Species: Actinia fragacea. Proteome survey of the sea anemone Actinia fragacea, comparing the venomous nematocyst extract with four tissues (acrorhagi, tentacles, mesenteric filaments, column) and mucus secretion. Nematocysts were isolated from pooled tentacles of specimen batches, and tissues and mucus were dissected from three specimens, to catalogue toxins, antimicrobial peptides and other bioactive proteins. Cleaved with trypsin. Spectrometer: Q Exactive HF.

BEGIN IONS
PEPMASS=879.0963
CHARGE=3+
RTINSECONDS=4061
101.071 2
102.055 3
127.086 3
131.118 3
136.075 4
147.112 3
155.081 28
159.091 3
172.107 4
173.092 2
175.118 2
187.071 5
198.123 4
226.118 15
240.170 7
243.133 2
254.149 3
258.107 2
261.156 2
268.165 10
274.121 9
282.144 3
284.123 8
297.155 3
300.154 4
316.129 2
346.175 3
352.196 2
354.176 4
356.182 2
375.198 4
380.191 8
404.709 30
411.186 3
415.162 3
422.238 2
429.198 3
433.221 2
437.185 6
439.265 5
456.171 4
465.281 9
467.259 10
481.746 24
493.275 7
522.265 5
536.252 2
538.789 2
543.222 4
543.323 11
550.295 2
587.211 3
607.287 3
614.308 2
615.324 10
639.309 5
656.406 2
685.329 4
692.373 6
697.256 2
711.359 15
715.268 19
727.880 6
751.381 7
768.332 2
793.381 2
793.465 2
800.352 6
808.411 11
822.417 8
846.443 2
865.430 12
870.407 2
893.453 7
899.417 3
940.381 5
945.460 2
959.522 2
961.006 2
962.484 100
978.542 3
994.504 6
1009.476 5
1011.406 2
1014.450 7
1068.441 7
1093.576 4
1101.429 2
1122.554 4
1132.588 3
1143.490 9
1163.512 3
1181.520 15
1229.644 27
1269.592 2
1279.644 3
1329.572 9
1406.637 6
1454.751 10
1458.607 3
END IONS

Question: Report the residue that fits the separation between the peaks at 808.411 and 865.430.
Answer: The gap is 57.019, which matches glycine (G), residue mass 57.021.

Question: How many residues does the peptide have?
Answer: Peptide length = 30 residues.

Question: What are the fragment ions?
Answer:
ion	m/z
y_1	175.118
y_6	614.308
y_7	711.359
y_7²⁺	356.182
y_8	808.411
y_8²⁺	404.709
y_9	865.430
y_9²⁺	433.221
y_10	962.484
y_10²⁺	481.746
y_12	1132.588
y_13	1229.644
y_13²⁺	615.324
y_16	1454.751
y_16²⁺	727.880
y_22²⁺	961.006
b_5	456.171
b_6	587.211
b_8	715.268
b_11	940.381
b_13	1068.441
b_14	1181.520
b_17	1406.637
y_10-NH3	945.460
b_8-H2O	697.256
b_14-H2O	1163.512
int. PG-CO	127.086
int. PG	155.081
int. GE	187.071
int. GAP	226.118
int. GLP	268.165
int. PGE	284.123
int. APGA	297.155
int. PGAAG	354.176
int. PGAPG	380.191
int. PGEM	415.162
int. PGLPG	422.238
int. PGAAGL	467.259
int. PGAPGL	493.275
int. PGEMGA	543.222
imm. E	102.055

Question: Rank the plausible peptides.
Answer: GDPGEMGAPGAAGLPGAPGLPGPPGPMGPR
Chance of being right: 99%

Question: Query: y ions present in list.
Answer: y1, y6, y7, y8, y9, y10, y12, y13, y16 and y22.

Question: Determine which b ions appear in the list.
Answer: b5, b6, b8, b11, b13, b14 and b17.

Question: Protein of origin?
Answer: Cuticle collagen 1-like (LOC116299669, A0A6P8IDG1, Actinia tenebrosa), residues 125 to 154.

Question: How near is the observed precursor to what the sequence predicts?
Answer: Error in ppm: -0.5 (calculated m/z 879.0967).